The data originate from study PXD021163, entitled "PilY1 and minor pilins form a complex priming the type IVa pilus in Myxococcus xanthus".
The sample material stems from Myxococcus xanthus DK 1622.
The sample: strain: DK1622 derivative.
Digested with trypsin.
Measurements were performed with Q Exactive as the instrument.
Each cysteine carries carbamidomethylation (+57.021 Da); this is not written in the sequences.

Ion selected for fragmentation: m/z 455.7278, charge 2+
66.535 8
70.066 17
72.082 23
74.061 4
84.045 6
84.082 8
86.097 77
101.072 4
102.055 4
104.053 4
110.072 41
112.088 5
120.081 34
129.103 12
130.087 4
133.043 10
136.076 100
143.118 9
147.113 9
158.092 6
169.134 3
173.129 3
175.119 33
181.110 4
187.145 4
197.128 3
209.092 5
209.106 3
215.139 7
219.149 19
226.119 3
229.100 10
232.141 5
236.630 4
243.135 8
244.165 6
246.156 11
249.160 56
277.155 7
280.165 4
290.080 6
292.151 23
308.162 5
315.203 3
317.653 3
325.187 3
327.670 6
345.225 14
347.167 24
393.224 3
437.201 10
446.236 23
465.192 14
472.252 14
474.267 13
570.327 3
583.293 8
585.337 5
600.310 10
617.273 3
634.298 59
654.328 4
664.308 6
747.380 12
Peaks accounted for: 175.119 is y1 +R; 232.141 is y2 +G; 345.225 is y3 +L; 474.267 is y4 +E; 634.298 is y5 +C; 317.653 is y5 2+; 747.380 is y6 +L; 277.155 is b2 +YL; 158.092 is y1-NH3; 617.273 is y5-NH3; 249.160 is a2; 215.139 is int(EL-CO); 243.135 is int(EL); 290.080 is int(CE); 84.045 is E-H2O immonium; 86.097 is L/I immonium; 102.055 is E immonium; 112.088 is R-NH3 immonium; 133.043 is C(cam) immonium; 136.076 is Y immonium
Best hit: YLCELGR
Estimated probability: 99%
Other candidates: n/a
Chemical formula: C39H63N11O12S | Precursor mass error: +3.5 ppm | Explained intensity: 51% | Bond coverage: 6 of 6 | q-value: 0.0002 | From protein: Ribonuclease D (MXAN_5981, Q1CZQ7) | Precursor neutral mass: 909.441 Da | Residues the ladder does not order: none